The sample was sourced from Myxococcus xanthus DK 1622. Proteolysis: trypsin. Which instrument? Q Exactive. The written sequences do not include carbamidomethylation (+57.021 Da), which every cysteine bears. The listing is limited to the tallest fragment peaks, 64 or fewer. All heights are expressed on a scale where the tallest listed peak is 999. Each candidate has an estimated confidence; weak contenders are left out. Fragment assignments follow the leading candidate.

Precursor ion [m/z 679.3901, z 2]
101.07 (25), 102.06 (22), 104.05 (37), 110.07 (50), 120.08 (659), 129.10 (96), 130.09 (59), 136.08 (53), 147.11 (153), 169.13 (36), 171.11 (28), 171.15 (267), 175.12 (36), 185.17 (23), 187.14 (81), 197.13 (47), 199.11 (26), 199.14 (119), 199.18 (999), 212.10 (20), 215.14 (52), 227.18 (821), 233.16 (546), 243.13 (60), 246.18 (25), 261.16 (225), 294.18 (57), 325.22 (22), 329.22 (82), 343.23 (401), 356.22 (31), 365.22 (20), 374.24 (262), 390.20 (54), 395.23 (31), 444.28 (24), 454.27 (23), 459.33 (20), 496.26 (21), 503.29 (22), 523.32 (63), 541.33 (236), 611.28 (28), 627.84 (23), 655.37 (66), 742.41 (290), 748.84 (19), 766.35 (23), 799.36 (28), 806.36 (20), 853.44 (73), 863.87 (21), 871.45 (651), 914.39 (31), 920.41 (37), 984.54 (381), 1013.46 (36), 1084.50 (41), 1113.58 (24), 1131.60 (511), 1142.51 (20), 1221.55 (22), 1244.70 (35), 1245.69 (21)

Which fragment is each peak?
102.06  E immonium
120.08  F immonium
129.10  y1-H2O
130.09  y1-NH3
147.11  y1
169.13  PV-CO internal
171.11  PT-CO internal
197.13  PV internal
199.11  PT internal
199.18  a2
212.10  NP internal
215.14  IE-CO internal
227.18  b2
233.16  LF-CO internal
243.13  IE internal
246.18  y2
261.16  LF internal
325.22  y3-H2O
343.23  y3
374.24  b3
390.20  FIE internal
395.23  PTPV internal
444.28  y4
503.29  LFIE internal
523.32  y5-H2O
541.33  y5
655.37  y6
742.41  y7
853.44  y8-H2O
871.45  y8
984.54  y9
1113.58  y10-H2O
1131.60  y10

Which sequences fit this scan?
LLFIESNPTPVK (very high)

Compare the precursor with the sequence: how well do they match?
Compared with the calculated m/z (679.3899), the error amounts to +0.3 ppm.

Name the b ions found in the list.
b2 and b3.

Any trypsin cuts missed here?
No missed cleavages.